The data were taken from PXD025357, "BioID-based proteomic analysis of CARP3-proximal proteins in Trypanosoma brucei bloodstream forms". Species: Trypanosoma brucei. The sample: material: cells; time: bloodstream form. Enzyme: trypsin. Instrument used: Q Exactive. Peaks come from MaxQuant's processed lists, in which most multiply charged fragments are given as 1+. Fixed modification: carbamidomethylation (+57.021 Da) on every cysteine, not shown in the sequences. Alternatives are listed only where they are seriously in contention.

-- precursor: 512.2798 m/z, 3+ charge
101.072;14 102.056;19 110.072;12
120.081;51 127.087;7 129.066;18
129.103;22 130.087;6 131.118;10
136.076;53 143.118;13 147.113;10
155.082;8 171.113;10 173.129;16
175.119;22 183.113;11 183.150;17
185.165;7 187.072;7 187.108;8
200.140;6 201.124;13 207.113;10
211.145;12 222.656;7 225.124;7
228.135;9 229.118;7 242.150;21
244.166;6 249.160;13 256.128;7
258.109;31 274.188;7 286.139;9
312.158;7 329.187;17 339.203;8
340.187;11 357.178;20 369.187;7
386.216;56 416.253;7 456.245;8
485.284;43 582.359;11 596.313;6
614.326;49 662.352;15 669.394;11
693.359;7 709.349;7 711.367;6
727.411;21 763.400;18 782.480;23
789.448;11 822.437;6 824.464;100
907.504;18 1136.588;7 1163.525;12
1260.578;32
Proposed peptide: AGEVVGPTPLEVGGPR 99%
Elemental formula: C67H111N19O22
Calculated mass: 1533.8151 Da
Error: +1.6 ppm
Matched intensity: 52%
Bond coverage: 10 of 15
Source protein: Flagellar attachment zone protein 1 conserved domain-containing protein (1F7.250, Q586D0)
Order not shown by the fragments: A1-G2, G6-T8, G13-P15
Marked peaks: 101.072 -> a2 | 102.056 -> imm(E) | 127.087 -> internal-GP-CO | 129.066 -> b2 | 155.082 -> internal-GP | 175.119 -> y1 | 183.150 -> internal-PL-CO | 187.072 -> internal-GE | 201.124 -> internal-EV-CO | 211.145 -> internal-PL | 229.118 -> internal-EV | 256.128 -> internal-GPT | 258.109 -> b3 | 286.139 -> internal-GEV | 340.187 -> internal-PLE | 357.178 -> b4 | 369.187 -> y4-NH3 | 386.216 -> y4 | 456.245 -> b5 | 485.284 -> y5 | 596.313 -> y6-H2O | 614.326 -> y6 | 693.359 -> b8-H2O | 711.367 -> b8 | 727.411 -> y7 | 824.464 -> y8 | 907.504 -> y9-H2O